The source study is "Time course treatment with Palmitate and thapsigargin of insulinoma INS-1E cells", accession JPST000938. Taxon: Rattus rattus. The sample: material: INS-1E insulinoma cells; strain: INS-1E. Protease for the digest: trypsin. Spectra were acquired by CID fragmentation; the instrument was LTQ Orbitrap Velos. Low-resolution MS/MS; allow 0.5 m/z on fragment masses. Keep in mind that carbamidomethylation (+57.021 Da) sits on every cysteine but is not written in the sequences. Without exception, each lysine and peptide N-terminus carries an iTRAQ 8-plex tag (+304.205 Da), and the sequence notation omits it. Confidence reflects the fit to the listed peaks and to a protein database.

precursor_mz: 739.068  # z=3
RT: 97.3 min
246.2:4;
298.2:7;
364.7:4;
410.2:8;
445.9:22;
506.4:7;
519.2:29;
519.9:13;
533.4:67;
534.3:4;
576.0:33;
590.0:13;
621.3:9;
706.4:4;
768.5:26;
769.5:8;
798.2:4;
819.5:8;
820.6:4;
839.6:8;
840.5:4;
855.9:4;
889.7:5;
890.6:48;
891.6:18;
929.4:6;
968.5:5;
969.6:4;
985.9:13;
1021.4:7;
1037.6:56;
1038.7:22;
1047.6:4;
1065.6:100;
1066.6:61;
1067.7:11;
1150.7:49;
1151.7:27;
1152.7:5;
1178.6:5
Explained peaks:
m/z 1065.6: y9
m/z 533.4: y9²⁺
m/z 1066.6: y9 M+1
m/z 1037.6: b7
m/z 1150.7: b8
m/z 890.6: b6
m/z 576.0: b8²⁺
m/z 1151.7: b8 M+1
m/z 768.5: y6
m/z 445.9: b6²⁺
m/z 1038.7: b7 M+1
m/z 891.6: b6 M+1
m/z 590.0: y10²⁺
m/z 985.9: b15²⁺
m/z 621.3: y5
m/z 819.5: b5
m/z 839.6: y7
m/z 410.2: b5²⁺
m/z 769.5: y6 M+1
m/z 506.4: y4
m/z 1021.4: b16²⁺
m/z 968.5: y8
m/z 1178.6: y10
m/z 798.2: b12²⁺
m/z 246.2: y2
m/z 969.6: y8 M+1
m/z 706.4: b4
m/z 1047.6: y9-H2O
m/z 840.5: y7 M+1
m/z 820.6: b5 M+1
Leading candidate: LGACLAFLPEAFDFIAR
Confidence: 99%
Molecular formula: C97[13C]7H159N24[15N]O26S
Intensity explained: 88%
Backbone bonds with an ion: 12 of 16
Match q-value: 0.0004
From protein: Deaminated glutathione amidase (Nit1, Q7TQ94)
Protein positions: 78-94
Observed mass: 2214.182 Da
Residues whose order the peaks leave open: L1-C4, F14-I15